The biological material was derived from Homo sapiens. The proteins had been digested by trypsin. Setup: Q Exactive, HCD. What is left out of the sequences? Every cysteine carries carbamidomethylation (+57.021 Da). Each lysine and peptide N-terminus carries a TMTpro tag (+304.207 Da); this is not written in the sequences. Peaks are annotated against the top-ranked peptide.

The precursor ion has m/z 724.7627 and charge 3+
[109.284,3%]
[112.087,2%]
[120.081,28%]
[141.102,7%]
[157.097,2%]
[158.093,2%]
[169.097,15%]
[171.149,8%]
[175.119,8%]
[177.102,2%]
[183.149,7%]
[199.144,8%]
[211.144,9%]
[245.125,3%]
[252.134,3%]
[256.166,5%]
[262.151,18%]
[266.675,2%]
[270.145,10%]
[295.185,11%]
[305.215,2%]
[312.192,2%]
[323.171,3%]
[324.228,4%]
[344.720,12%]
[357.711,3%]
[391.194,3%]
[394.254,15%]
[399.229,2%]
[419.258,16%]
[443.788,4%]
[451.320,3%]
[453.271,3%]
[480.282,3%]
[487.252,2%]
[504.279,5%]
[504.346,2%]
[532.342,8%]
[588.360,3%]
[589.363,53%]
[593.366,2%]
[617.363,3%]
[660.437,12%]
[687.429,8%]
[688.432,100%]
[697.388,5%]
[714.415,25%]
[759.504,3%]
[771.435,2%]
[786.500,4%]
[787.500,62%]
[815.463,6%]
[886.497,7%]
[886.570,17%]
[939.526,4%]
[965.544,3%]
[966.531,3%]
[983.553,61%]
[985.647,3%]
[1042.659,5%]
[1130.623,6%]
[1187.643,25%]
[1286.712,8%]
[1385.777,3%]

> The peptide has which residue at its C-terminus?
The residue is arginine (R).

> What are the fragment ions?
imm R-NH3 (112.087), imm F (120.081), int(PA-CO) (141.102), int(GV) (157.097), y(1)-NH3 (158.093), int(PA) (169.097), int(VV-CO) (171.149), y(1) (175.119), int(PI-CO) (183.149), int(VV) (199.144), int(PI) (211.144), y(2)-NH3 (245.125), int(PAT-H2O) (252.134), int(GVV) (256.166), y(2) (262.151), int(PAT) (270.145), tag ion (305.215), int(TPI) (312.192), int(PII) (324.228), y(6)^2 (357.711), y(3) (391.194), y(7)-H2O^2 (399.229), b(1) (419.258), int(PIIE) (453.271), int(PATPI) (480.282), y(4)-NH3 (487.252), y(4) (504.279), a(2) (504.346), b(2) (532.342), b(3) (589.363), int(PATPII) (593.366), y(5) (617.363), a(4) (660.437), b(4) (688.432), y(6)-NH3 (697.388), y(6) (714.415), a(5) (759.504), b(5) (787.500), y(7) (815.463), y(8) (886.497), b(6) (886.570), y(9)-H2O (965.544), y(9)-NH3 (966.531), y(9) (983.553), b(8) (1042.659), y(10) (1130.623), y(11) (1187.643), y(12) (1286.712), y(13) (1385.777)

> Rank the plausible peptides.
NIGVVVVGFPATPIIESR - 0.99